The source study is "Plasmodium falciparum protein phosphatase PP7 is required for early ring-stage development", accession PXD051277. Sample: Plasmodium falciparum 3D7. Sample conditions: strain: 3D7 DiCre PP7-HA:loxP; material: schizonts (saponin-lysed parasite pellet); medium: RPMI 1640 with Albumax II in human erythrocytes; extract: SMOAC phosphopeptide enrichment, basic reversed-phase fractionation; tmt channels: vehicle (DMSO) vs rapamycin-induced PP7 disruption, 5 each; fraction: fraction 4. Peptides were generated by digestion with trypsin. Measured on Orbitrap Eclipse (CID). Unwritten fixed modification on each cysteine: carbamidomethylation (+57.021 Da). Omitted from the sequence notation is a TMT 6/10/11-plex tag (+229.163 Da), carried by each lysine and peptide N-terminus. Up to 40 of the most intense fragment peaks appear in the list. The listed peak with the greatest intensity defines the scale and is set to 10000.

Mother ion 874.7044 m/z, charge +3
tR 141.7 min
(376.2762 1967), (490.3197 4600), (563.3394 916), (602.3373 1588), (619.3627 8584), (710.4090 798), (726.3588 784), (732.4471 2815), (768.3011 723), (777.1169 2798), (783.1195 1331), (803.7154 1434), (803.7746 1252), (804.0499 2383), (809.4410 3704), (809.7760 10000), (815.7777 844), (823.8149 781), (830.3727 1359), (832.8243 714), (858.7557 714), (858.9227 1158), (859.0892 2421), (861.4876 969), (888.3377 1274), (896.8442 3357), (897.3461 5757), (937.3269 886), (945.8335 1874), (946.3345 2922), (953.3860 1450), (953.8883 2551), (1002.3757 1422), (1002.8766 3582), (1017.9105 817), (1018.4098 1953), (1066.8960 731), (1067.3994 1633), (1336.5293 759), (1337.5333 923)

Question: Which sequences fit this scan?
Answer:
* FSVFDS[Phospho]DDNS[Phospho]EEEIENK [confident]

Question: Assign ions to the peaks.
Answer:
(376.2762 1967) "y1", (490.3197 4600) "y2", (563.3394 916) "b3", (602.3373 1588) "y3-NH3", (619.3627 8584) "y3", (710.4090 798) "b4", (726.3588 784) "n/a", (732.4471 2815) "y4", (768.3011 723) "n/a", (777.1169 2798) "n/a", (783.1195 1331) "n/a", (803.7154 1434) "n/a", (803.7746 1252) "n/a", (804.0499 2383) "n/a", (809.4410 3704) "n/a", (809.7760 10000) "n/a", (815.7777 844) "n/a", (823.8149 781) "n/a", (830.3727 1359) "n/a", (832.8243 714) "n/a", (858.7557 714) "n/a", (858.9227 1158) "n/a", (859.0892 2421) "n/a", (861.4876 969) "y5", (888.3377 1274) "n/a", (896.8442 3357) "n/a", (897.3461 5757) "n/a", (937.3269 886) "n/a", (945.8335 1874) "n/a", (946.3345 2922) "n/a", (953.3860 1450) "n/a", (953.8883 2551) "n/a", (1002.3757 1422) "n/a", (1002.8766 3582) "n/a", (1017.9105 817) "n/a", (1018.4098 1953) "n/a", (1066.8960 731) "n/a", (1067.3994 1633) "n/a", (1336.5293 759) "b9", (1337.5333 923) "b9 isotope"

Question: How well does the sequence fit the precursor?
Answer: The calculated m/z equals 874.7028; accordingly, the error equals +1.9 ppm.

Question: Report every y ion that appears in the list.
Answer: y1, y2, y3, y4 and y5.

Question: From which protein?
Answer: Uncharacterized protein (PF3D7_1445700, Q8IL16), residues 15 to 31.